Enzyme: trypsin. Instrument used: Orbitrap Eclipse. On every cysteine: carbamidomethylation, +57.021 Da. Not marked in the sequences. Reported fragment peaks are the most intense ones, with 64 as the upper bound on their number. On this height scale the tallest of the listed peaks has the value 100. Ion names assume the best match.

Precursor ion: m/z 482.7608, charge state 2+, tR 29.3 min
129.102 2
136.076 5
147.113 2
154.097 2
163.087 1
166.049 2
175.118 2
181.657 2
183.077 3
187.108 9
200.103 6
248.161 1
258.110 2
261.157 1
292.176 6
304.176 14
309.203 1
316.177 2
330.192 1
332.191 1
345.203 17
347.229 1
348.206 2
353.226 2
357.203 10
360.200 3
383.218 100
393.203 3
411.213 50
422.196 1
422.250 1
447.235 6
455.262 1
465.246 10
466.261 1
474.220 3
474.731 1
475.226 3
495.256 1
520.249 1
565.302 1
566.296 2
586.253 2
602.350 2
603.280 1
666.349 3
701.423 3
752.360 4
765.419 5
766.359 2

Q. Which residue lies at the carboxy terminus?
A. Lysine (K).

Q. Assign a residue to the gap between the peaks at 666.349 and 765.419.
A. Observed difference: 99.070. Matching residue: valine (V). Residue mass: 99.068.

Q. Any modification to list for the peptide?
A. Yes. Modification list: oxidation on M6.

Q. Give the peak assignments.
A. 200.103 b2 | 765.419 y7 | 666.349 y6 | 701.423 y7-CH4SO | 183.077 b2-NH3 | 129.102 y1-H2O | 602.350 y6-CH4SO | 147.113 y1 | 565.302 y5 | 347.229 y3 | 248.161 y2

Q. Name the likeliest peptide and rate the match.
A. AQVTAM(+15.99)VTK (secure)
Another precursor seems to contribute: DVDAAYANK, charge 2, m/z 483.73; its peaks: 261.157 y2 | 332.191 y3 | 495.256 y4 | 566.296 y5 | 752.360 y7